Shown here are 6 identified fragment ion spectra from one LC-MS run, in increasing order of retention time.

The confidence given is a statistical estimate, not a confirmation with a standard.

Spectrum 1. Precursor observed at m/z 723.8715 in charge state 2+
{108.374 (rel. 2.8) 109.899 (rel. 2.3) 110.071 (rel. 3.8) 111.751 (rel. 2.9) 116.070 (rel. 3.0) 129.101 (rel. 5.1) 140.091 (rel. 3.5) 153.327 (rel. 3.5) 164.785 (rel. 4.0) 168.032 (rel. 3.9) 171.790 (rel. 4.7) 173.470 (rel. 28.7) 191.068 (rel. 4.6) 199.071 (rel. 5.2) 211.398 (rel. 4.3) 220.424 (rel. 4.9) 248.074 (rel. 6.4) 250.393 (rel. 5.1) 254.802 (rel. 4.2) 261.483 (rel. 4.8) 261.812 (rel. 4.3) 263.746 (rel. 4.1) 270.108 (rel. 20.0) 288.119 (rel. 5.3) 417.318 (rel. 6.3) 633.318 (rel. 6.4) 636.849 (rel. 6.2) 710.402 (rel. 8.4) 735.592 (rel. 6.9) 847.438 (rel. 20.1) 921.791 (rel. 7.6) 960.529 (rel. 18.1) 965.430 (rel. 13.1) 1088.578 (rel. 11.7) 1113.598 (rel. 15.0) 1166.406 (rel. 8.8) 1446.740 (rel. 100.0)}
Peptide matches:
1) DTAAQITQRKWE (fairly high)
Calculated mass: 1445.7263 Da | Stretches of unproven order: D1-A3, T7-K10, W11-E12
Peak labels:
{108.374 (rel. 2.8)[?] 109.899 (rel. 2.3)[?] 110.071 (rel. 3.8)[?] 111.751 (rel. 2.9)[?] 116.070 (rel. 3.0)[?] 129.101 (rel. 5.1)[?] 140.091 (rel. 3.5)[?] 153.327 (rel. 3.5)[?] 164.785 (rel. 4.0)[?] 168.032 (rel. 3.9)[?] 171.790 (rel. 4.7)[?] 173.470 (rel. 28.7)[?] 191.068 (rel. 4.6)[?] 199.071 (rel. 5.2)[b2-H2O] 211.398 (rel. 4.3)[?] 220.424 (rel. 4.9)[?] 248.074 (rel. 6.4)[?] 250.393 (rel. 5.1)[?] 254.802 (rel. 4.2)[?] 261.483 (rel. 4.8)[?] 261.812 (rel. 4.3)[?] 263.746 (rel. 4.1)[?] 270.108 (rel. 20.0)[b3-H2O] 288.119 (rel. 5.3)[b3] 417.318 (rel. 6.3)[?] 633.318 (rel. 6.4)[?] 636.849 (rel. 6.2)[?] 710.402 (rel. 8.4)[?] 735.592 (rel. 6.9)[?] 847.438 (rel. 20.1)[y6] 921.791 (rel. 7.6)[?] 960.529 (rel. 18.1)[y7] 965.430 (rel. 13.1)[?] 1088.578 (rel. 11.7)[y8] 1113.598 (rel. 15.0)[b10] 1166.406 (rel. 8.8)[?] 1446.740 (rel. 100.0)[?]}

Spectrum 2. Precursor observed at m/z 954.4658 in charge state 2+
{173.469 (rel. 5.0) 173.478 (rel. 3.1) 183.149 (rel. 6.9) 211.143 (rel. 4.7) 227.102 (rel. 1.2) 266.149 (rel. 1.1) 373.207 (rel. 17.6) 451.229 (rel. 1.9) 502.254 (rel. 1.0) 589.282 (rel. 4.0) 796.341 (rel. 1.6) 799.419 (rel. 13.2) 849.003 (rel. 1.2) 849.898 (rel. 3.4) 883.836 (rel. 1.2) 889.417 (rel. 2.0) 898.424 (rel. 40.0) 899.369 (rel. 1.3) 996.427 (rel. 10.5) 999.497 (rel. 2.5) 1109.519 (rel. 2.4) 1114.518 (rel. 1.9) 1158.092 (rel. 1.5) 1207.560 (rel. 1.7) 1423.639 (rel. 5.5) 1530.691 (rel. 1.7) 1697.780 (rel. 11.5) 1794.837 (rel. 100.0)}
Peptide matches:
1) IPPAGQTEDAEPISEPEK (fairly high)
Calculated mass: 1906.9160 Da | Stretches of unproven order: P3-E8, A10-E11, P12-I13, P16-K18
Peak labels:
{173.469 (rel. 5.0)[?] 173.478 (rel. 3.1)[?] 183.149 (rel. 6.9)[a2] 211.143 (rel. 4.7)[b2] 227.102 (rel. 1.2)[internal EP] 266.149 (rel. 1.1)[internal PPA] 373.207 (rel. 17.6)[y3] 451.229 (rel. 1.9)[internal PPAGQ] 502.254 (rel. 1.0)[y4] 589.282 (rel. 4.0)[y5] 796.341 (rel. 1.6)[?] 799.419 (rel. 13.2)[y7] 849.003 (rel. 1.2)[?] 849.898 (rel. 3.4)[?] 883.836 (rel. 1.2)[?] 889.417 (rel. 2.0)[y17-NH3++] 898.424 (rel. 40.0)[?] 899.369 (rel. 1.3)[?] 996.427 (rel. 10.5)[?] 999.497 (rel. 2.5)[y9] 1109.519 (rel. 2.4)[b11] 1114.518 (rel. 1.9)[y10] 1158.092 (rel. 1.5)[?] 1207.560 (rel. 1.7)[?] 1423.639 (rel. 5.5)[?] 1530.691 (rel. 1.7)[?] 1697.780 (rel. 11.5)[y16] 1794.837 (rel. 100.0)[y17]}

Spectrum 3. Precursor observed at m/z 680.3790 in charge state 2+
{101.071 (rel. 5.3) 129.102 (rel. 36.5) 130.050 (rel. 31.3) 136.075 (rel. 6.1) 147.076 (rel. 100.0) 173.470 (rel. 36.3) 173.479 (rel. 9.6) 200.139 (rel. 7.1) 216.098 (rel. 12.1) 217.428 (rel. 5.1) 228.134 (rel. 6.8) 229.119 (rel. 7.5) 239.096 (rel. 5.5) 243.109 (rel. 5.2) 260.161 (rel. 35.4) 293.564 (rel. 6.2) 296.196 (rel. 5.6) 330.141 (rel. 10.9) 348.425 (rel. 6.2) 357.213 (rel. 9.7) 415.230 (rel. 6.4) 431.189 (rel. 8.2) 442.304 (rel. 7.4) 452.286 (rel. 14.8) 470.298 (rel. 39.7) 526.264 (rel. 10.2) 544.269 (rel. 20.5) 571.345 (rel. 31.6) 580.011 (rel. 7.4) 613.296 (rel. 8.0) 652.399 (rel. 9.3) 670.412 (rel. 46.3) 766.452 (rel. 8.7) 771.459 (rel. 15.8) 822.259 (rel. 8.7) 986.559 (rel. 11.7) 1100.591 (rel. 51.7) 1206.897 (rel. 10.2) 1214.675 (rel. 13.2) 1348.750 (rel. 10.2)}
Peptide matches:
1) LDKLTVTSQNLQ (high)
Calculated mass: 1358.7405 Da | Stretches of unproven order: L1-D2, S8-Q9
Peak labels:
{101.071 (rel. 5.3)[imm(Q)] 129.102 (rel. 36.5)[?] 130.050 (rel. 31.3)[y1-NH3] 136.075 (rel. 6.1)[?] 147.076 (rel. 100.0)[y1] 173.470 (rel. 36.3)[?] 173.479 (rel. 9.6)[?] 200.139 (rel. 7.1)[internal NL-CO] 216.098 (rel. 12.1)[internal SQ] 217.428 (rel. 5.1)[?] 228.134 (rel. 6.8)[internal NL] 229.119 (rel. 7.5)[b2] 239.096 (rel. 5.5)[?] 243.109 (rel. 5.2)[internal QN] 260.161 (rel. 35.4)[y2] 293.564 (rel. 6.2)[?] 296.196 (rel. 5.6)[?] 330.141 (rel. 10.9)[internal SQN] 348.425 (rel. 6.2)[?] 357.213 (rel. 9.7)[b3] 415.230 (rel. 6.4)[?] 431.189 (rel. 8.2)[internal TSQN] 442.304 (rel. 7.4)[a4] 452.286 (rel. 14.8)[b4-H2O] 470.298 (rel. 39.7)[b4] 526.264 (rel. 10.2)[?] 544.269 (rel. 20.5)[?] 571.345 (rel. 31.6)[b5] 580.011 (rel. 7.4)[?] 613.296 (rel. 8.0)[?] 652.399 (rel. 9.3)[b6-H2O] 670.412 (rel. 46.3)[b6] 766.452 (rel. 8.7)[?] 771.459 (rel. 15.8)[b7] 822.259 (rel. 8.7)[?] 986.559 (rel. 11.7)[b9] 1100.591 (rel. 51.7)[b10] 1206.897 (rel. 10.2)[?] 1214.675 (rel. 13.2)[?] 1348.750 (rel. 10.2)[?]}

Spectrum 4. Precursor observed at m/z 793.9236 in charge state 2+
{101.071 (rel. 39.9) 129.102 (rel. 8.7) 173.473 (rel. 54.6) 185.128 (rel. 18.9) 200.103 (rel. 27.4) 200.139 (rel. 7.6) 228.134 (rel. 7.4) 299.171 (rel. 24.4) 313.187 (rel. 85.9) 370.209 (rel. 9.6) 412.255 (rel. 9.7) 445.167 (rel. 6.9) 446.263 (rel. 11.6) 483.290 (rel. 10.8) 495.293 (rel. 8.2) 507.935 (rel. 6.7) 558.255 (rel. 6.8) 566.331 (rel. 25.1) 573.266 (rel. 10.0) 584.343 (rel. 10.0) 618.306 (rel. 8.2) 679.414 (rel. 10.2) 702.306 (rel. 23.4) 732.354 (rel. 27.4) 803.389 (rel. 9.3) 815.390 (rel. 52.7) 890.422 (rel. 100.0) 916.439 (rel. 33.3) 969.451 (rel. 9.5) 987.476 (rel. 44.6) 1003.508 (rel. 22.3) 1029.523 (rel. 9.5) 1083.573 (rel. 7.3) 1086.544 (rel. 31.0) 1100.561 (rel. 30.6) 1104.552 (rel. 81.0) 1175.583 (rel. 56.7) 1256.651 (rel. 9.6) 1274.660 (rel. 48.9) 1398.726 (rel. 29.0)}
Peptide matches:
1) IAQVATISANGDKEIG (high)
Calculated mass: 1585.8312 Da | Stretches of unproven order: I1-A2, G11-D12, K13-E14, I15-G16
Peak labels:
{101.071 (rel. 39.9)[imm(Q)] 129.102 (rel. 8.7)[?] 173.473 (rel. 54.6)[?] 185.128 (rel. 18.9)[b2] 200.103 (rel. 27.4)[internal AQ] 200.139 (rel. 7.6)[internal QV-CO] 228.134 (rel. 7.4)[internal QV] 299.171 (rel. 24.4)[internal AQV] 313.187 (rel. 85.9)[b3] 370.209 (rel. 9.6)[internal AQVA] 412.255 (rel. 9.7)[b4] 445.167 (rel. 6.9)[?] 446.263 (rel. 11.6)[y4] 483.290 (rel. 10.8)[b5] 495.293 (rel. 8.2)[?] 507.935 (rel. 6.7)[?] 558.255 (rel. 6.8)[?] 566.331 (rel. 25.1)[b6-H2O] 573.266 (rel. 10.0)[?] 584.343 (rel. 10.0)[b6] 618.306 (rel. 8.2)[y6] 679.414 (rel. 10.2)[b7-H2O] 702.306 (rel. 23.4)[?] 732.354 (rel. 27.4)[y7] 803.389 (rel. 9.3)[y8] 815.390 (rel. 52.7)[?] 890.422 (rel. 100.0)[y9] 916.439 (rel. 33.3)[?] 969.451 (rel. 9.5)[?] 987.476 (rel. 44.6)[?] 1003.508 (rel. 22.3)[y10] 1029.523 (rel. 9.5)[?] 1083.573 (rel. 7.3)[?] 1086.544 (rel. 31.0)[y11-H2O] 1100.561 (rel. 30.6)[?] 1104.552 (rel. 81.0)[y11] 1175.583 (rel. 56.7)[y12] 1256.651 (rel. 9.6)[y13-H2O] 1274.660 (rel. 48.9)[y13] 1398.726 (rel. 29.0)[b14]}

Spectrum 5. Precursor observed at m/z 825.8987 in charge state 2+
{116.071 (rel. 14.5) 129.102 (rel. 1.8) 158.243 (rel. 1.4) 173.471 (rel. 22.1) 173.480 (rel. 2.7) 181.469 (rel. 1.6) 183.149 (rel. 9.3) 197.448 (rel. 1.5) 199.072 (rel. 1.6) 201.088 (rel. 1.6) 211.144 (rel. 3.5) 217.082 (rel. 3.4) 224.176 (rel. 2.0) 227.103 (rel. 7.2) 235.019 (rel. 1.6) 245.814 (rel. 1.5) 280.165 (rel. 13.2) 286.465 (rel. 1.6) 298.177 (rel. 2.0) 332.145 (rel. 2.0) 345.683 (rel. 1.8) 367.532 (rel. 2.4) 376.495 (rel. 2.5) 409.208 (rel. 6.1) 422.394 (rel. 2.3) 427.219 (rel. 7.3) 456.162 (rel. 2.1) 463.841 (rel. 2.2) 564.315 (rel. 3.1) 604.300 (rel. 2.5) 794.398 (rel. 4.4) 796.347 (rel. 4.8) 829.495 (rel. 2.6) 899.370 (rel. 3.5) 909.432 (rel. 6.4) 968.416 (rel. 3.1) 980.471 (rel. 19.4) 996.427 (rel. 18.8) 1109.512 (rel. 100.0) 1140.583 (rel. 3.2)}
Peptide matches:
1) IPPAGQTEDAEPISEP (high)
Calculated mass: 1649.7784 Da | Stretches of unproven order: I1-P2, P3-Q6, T7-E8, P12-I13, S14-E15
Peak labels:
{116.071 (rel. 14.5)[y1] 129.102 (rel. 1.8)[?] 158.243 (rel. 1.4)[?] 173.471 (rel. 22.1)[?] 173.480 (rel. 2.7)[?] 181.469 (rel. 1.6)[?] 183.149 (rel. 9.3)[a2] 197.448 (rel. 1.5)[?] 199.072 (rel. 1.6)[internal SE-H2O] 201.088 (rel. 1.6)[internal AE] 211.144 (rel. 3.5)[b2] 217.082 (rel. 3.4)[internal SE] 224.176 (rel. 2.0)[?] 227.103 (rel. 7.2)[y2-H2O] 235.019 (rel. 1.6)[?] 245.814 (rel. 1.5)[?] 280.165 (rel. 13.2)[internal PIS-H2O] 286.465 (rel. 1.6)[?] 298.177 (rel. 2.0)[internal PIS] 332.145 (rel. 2.0)[y3] 345.683 (rel. 1.8)[?] 367.532 (rel. 2.4)[?] 376.495 (rel. 2.5)[?] 409.208 (rel. 6.1)[?] 422.394 (rel. 2.3)[?] 427.219 (rel. 7.3)[y4-H2O] 456.162 (rel. 2.1)[?] 463.841 (rel. 2.2)[?] 564.315 (rel. 3.1)[b6] 604.300 (rel. 2.5)[?] 794.398 (rel. 4.4)[b8] 796.347 (rel. 4.8)[?] 829.495 (rel. 2.6)[?] 899.370 (rel. 3.5)[?] 909.432 (rel. 6.4)[b9] 968.416 (rel. 3.1)[y9-H2O] 980.471 (rel. 19.4)[b10] 996.427 (rel. 18.8)[?] 1109.512 (rel. 100.0)[b11] 1140.583 (rel. 3.2)[?]}

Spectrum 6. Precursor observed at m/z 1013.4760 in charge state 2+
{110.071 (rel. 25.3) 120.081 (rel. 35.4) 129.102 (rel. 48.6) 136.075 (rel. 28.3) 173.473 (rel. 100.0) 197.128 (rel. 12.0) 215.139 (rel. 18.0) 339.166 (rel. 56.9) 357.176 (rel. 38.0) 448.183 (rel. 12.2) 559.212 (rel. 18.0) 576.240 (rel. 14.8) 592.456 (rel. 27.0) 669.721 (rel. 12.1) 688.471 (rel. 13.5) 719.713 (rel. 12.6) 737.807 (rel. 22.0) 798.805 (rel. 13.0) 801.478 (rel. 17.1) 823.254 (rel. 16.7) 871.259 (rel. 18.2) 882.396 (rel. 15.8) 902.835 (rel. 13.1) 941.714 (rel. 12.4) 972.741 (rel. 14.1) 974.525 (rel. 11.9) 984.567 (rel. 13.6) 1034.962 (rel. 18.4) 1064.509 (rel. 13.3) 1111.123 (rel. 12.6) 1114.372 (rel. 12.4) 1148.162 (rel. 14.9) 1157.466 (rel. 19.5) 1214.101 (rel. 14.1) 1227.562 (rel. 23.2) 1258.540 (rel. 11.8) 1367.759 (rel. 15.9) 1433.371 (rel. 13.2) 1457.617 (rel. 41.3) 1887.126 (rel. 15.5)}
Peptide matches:
1) EINLVDDYFELVQHEY (fairly high)
Calculated mass: 2024.9367 Da | Stretches of unproven order: E1-N3, L4-V5, F9-V12, H14-Y16
Peak labels:
{110.071 (rel. 25.3)[imm(H)] 120.081 (rel. 35.4)[imm(F)] 129.102 (rel. 48.6)[?] 136.075 (rel. 28.3)[imm(Y)] 173.473 (rel. 100.0)[?] 197.128 (rel. 12.0)[?] 215.139 (rel. 18.0)[a2] 339.166 (rel. 56.9)[b3-H2O] 357.176 (rel. 38.0)[b3] 448.183 (rel. 12.2)[y3] 559.212 (rel. 18.0)[y4-NH3] 576.240 (rel. 14.8)[y4] 592.456 (rel. 27.0)[?] 669.721 (rel. 12.1)[?] 688.471 (rel. 13.5)[?] 719.713 (rel. 12.6)[?] 737.807 (rel. 22.0)[?] 798.805 (rel. 13.0)[?] 801.478 (rel. 17.1)[?] 823.254 (rel. 16.7)[?] 871.259 (rel. 18.2)[?] 882.396 (rel. 15.8)[?] 902.835 (rel. 13.1)[?] 941.714 (rel. 12.4)[?] 972.741 (rel. 14.1)[?] 974.525 (rel. 11.9)[?] 984.567 (rel. 13.6)[?] 1034.962 (rel. 18.4)[?] 1064.509 (rel. 13.3)[y8] 1111.123 (rel. 12.6)[?] 1114.372 (rel. 12.4)[?] 1148.162 (rel. 14.9)[?] 1157.466 (rel. 19.5)[?] 1214.101 (rel. 14.1)[?] 1227.562 (rel. 23.2)[y9] 1258.540 (rel. 11.8)[?] 1367.759 (rel. 15.9)[?] 1433.371 (rel. 13.2)[?] 1457.617 (rel. 41.3)[y11] 1887.126 (rel. 15.5)[?]}

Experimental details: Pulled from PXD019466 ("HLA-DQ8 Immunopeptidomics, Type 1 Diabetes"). The analysed material came from Homo sapiens. Recorded for this sample: material: B lymphoblastoid cells (EBV-transformed), HLA-DQ8 immunopurified peptides; extract: anti-HLA-DQ immunoaffinity, acid elution. Measurement was carried out with no protease digestion. The instrument in this experiment was Orbitrap Fusion.